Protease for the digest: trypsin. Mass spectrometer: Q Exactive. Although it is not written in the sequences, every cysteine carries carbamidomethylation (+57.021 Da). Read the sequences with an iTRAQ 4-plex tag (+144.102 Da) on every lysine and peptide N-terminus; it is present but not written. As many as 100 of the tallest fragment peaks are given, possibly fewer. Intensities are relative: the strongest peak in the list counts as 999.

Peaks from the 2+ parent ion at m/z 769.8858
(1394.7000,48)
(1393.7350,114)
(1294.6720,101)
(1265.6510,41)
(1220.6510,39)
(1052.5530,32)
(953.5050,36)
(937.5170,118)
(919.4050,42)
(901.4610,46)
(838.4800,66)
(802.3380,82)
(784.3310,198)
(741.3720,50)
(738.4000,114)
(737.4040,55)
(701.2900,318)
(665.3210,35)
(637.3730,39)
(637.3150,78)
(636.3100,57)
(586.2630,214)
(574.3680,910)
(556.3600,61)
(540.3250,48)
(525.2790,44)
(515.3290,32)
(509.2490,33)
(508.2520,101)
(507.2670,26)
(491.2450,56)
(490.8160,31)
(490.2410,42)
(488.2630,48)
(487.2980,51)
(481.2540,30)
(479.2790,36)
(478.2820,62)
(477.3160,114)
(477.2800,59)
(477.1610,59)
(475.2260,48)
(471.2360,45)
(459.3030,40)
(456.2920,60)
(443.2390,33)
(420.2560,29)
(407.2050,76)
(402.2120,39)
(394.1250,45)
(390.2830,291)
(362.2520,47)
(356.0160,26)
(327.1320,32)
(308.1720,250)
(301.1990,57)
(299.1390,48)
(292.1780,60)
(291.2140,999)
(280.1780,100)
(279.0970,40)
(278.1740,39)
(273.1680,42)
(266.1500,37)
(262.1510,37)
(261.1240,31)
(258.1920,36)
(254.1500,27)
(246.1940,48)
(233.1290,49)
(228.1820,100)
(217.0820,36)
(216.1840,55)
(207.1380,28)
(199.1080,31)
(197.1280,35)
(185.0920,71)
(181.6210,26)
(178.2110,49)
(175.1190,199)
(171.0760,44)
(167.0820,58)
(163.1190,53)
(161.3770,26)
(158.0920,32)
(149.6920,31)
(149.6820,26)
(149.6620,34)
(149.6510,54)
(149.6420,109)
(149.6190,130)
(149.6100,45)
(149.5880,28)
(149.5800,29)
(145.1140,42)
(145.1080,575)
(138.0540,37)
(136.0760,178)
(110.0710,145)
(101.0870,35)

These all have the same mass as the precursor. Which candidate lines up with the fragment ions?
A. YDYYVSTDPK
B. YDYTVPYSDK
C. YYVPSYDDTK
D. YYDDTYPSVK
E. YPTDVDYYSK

Answer: D
Matched fragment ions of the b and y series: 4 for A, 4 for B, 3 for C, 11 for D and 2 for E.

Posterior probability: 99%
Ion assignments:
mz,ion
291.21,y1
390.28,y2
477.32,y3
574.37,y4
838.48,y6
953.51,y7
308.17,b1
471.24,b2
586.26,b3
701.29,b4
802.34,b5
459.30,y3-H2O
556.36,y4-H2O
784.33,b5-H2O
280.18,a1
443.24,a2
167.08,int(PS-H2O)
185.09,int(PS)
217.08,int(DT)
233.13,int(YP-CO)
261.12,int(YP)
279.10,int(YD)
394.13,int(YDD)
136.08,imm Y
145.11,intact tag